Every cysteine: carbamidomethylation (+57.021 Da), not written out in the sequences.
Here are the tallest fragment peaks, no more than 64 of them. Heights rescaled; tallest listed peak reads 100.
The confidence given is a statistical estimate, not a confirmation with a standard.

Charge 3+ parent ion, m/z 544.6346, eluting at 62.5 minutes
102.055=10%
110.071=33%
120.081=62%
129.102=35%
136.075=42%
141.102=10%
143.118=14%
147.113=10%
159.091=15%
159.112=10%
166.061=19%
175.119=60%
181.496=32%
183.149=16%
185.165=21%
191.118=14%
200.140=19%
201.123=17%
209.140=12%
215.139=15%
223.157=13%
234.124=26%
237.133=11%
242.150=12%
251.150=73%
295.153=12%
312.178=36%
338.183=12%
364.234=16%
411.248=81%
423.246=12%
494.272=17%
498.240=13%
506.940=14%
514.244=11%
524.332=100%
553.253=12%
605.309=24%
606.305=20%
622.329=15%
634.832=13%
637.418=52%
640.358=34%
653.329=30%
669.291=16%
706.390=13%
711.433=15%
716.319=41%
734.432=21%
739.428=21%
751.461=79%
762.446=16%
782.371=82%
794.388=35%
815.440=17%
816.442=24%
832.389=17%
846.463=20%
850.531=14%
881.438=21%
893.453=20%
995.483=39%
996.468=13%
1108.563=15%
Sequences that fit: {"IHLSSDEVNLLVHR": "99%"}
Modified residues: none; Formula: C71H118N22O22; Theoretical neutral mass: 1630.8791 Da; Precursor error: +1.8 ppm; Bonds covered: 11 of 13; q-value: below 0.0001; Protein: Transducin beta-like protein TBL1 (TBL1, A0A125YX34); Residues: 3-16; Precursor neutral mass: 1630.882 Da; Order not shown by the fragments: S4-D6
Peak labels:
102.06 → imm E
110.07 → imm H
175.12 → y1
201.12 → int LS
209.14 → int VH-CO
223.16 → a2
237.13 → int VH
251.15 → b2
295.15 → y2-NH3
312.18 → y2
338.18 → int HLS
364.23 → b3
411.25 → y3
498.24 → b9++
506.94 → y13+++
524.33 → y4
634.83 → y11++
637.42 → y5
653.33 → b6
734.43 → y6-NH3
751.46 → y6
782.37 → b7
850.53 → y7
881.44 → b8
995.48 → b9
1108.56 → b10

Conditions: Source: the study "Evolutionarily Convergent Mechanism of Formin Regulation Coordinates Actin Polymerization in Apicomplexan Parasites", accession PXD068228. Source species: Toxoplasma gondii ME49. Proteins were subjected to digestion with trypsin. Analysis was carried out on Orbitrap Eclipse.